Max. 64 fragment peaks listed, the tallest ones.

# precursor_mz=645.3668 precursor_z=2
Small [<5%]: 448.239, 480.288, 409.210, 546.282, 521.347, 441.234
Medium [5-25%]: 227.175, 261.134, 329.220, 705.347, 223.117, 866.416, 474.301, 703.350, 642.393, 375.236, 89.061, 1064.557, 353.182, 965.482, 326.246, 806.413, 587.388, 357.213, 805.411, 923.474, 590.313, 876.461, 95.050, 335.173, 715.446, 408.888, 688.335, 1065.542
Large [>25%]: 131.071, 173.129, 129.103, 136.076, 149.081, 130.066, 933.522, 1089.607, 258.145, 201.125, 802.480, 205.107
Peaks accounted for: 173.129: a2; 933.522: y8; 1089.607: y10; 258.145: b3; 201.125: b2; 802.480: y7; 329.220: a4; 474.301: y4; 703.350: b7; 375.236: y3; 326.246: int LVL; 587.388: y5; 357.213: b4; 715.446: y6
Call: SIGVMSQLVLSR (confidence 0.99)
Chemical formula: C55H100N16O17S
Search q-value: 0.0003
Protein's organism: Plasmodium falciparum
Measured neutral mass: 1288.719 Da
Residues whose order the peaks leave open: S1-I2, L10-R12

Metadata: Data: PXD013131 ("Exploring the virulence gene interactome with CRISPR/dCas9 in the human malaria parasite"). Species: Plasmodium falciparum 3D7. Recorded for this sample: strain: 3D7. Enzyme used for proteolysis: trypsin. The spectra come from Q Exactive HF-X, and fragmentation was by HCD.